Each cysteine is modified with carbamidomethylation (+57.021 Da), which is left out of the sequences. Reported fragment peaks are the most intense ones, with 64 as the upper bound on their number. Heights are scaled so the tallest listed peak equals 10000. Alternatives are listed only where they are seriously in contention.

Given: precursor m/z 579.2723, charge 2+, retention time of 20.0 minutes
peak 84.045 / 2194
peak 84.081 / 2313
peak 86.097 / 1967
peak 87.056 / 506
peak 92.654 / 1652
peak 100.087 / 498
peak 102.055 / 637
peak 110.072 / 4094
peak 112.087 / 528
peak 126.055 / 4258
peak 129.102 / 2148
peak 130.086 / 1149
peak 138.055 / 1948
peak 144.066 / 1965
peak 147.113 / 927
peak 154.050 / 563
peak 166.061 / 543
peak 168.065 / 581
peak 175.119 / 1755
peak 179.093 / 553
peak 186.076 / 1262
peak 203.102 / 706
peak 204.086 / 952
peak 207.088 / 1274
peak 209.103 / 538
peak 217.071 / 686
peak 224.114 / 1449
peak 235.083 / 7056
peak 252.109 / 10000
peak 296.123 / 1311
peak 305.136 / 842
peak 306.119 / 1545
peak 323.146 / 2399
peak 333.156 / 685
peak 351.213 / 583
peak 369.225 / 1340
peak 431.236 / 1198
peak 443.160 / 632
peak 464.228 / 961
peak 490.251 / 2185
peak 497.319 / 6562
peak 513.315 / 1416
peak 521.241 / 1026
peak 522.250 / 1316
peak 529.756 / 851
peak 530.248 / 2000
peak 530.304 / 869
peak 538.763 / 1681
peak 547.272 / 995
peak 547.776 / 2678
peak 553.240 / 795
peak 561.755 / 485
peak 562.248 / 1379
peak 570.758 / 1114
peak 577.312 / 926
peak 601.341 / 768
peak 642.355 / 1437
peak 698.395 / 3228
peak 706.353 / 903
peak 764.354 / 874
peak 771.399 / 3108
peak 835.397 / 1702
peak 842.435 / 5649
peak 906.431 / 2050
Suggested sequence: NHAEELAAM[+15.9949]R [almost certain]
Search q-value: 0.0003
Species: Sparus aurata
Observed mass: 1156.530 Da
Order not shown by the fragments: A7-M9
Explained peaks: 175.119 = y1, 464.228 = y4, 577.312 = y5, 706.353 = y6, 835.397 = y7, 906.431 = y8, 522.250 = y9 2+, 252.109 = b2, 323.146 = b3, 513.315 = y5-CH4SO, 642.355 = y6-CH4SO, 771.399 = y7-CH4SO, 842.435 = y8-CH4SO, 490.251 = y9-CH4SO 2+, 235.083 = b2-NH3, 305.136 = b3-H2O, 306.119 = b3-NH3, 87.056 = a1, 224.114 = a2, 547.272 = prec-CH4SO 2+, 570.758 = prec-NH3 2+, 84.045 = immonium E-H2O, 86.097 = immonium L/I, 102.055 = immonium E, 110.072 = immonium H, 112.087 = immonium R-NH3

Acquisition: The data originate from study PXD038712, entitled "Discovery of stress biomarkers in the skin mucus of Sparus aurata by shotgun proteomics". The sample originates from Sparus aurata. Recorded for this sample: material: skin mucus; treatment: hypoxia. Digestion of the proteins employed trypsin. These spectra were measured on Q Exactive.